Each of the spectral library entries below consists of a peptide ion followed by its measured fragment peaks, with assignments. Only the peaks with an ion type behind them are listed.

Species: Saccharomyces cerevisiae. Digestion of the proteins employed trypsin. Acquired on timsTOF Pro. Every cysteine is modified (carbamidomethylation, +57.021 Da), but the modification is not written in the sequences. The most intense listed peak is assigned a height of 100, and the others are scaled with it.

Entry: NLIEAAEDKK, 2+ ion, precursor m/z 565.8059
228.13,8.1(b2) 275.21,14.7(y2) 323.21,5.3(b3-H2O)
341.22,8.3(b3) 386.70,4.8(y7-H2O(2+)) 390.23,14.7(y3)
508.79,4.5(y9(2+)) 519.28,3.4(y4) 557.29,10.7(parent-NH3(2+))
572.30,4.3(y5-H2O) 590.31,22.3(y5) 643.34,3.9(y6-H2O)
661.35,46.9(y6) 772.37,13.2(y7-H2O) 790.39,100.0(y7)
903.48,72.3(y8) 1130.60,69.1(parent)
Certainty: high

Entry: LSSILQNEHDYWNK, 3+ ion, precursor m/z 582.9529
288.15,13.2(b3) 401.24,22.8(b4) 553.24,7.9(y8(2+))
593.28,11.0(y4-NH3) 617.26,10.1(y9(2+)) 617.77,11.4(y9(2+) M+1)
665.29,10.6(y10-NH3(2+)) 673.81,54.6(y10(2+)) 725.32,39.5(y5)
800.87,12.3(b13(2+)) 808.88,22.4(y13-NH3(2+)) 1088.45,7.1(y8-NH3)
1105.45,7.3(y8) 1216.51,7.2(y9-NH3) 1346.61,94.9(y10)
1546.72,100.0(y12) 1633.74,66.4(y13)
Certainty: high

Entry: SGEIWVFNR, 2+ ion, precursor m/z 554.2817
243.13,1.5(internal EI) 246.11,2.7(a3) 256.09,1.0(b3-H2O)
274.10,25.1(b3) 289.16,1.8(y2) 300.17,1.0(internal IW)
352.68,1.3(y5-NH3(2+)) 359.19,4.7(a4) 387.19,6.3(b4)
419.20,3.0(y3-NH3) 436.23,20.1(y3) 518.27,1.4(y4-NH3)
535.30,46.7(y4) 545.27,4.2(a5) 573.26,2.8(b5)
672.34,2.1(b6) 721.37,100.0(y5) 834.46,20.3(y6)
963.50,2.5(y7)
Certainty: high

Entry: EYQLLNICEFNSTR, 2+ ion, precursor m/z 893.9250
265.12,16.3(a2) 276.17,8.4(y2) 355.23,8.6(internal QLL)
363.20,11.1(y3) 403.16,52.4(b3-H2O) 405.21,6.1(internal YQL)
421.17,74.4(b3) 477.24,19.4(y4) 516.24,32.9(b4-H2O)
534.25,78.4(b4) 619.34,22.4(a5) 624.31,41.8(y5)
629.33,17.2(b5-H2O) 647.34,81.7(b5) 744.36,15.2(b6-NH3)
753.35,31.3(y6) 761.38,46.7(b6) 856.46,12.9(b7-H2O)
857.43,5.8(b7-NH3) 874.46,20.3(b7) 884.92,10.3(parent-H2O(2+))
913.38,100.0(y7) 1026.47,34.1(y8) 1140.51,44.6(y9)
1253.58,6.6(y10) 1494.72,57.5(y12) 1786.84,96.8(parent)
Certainty: high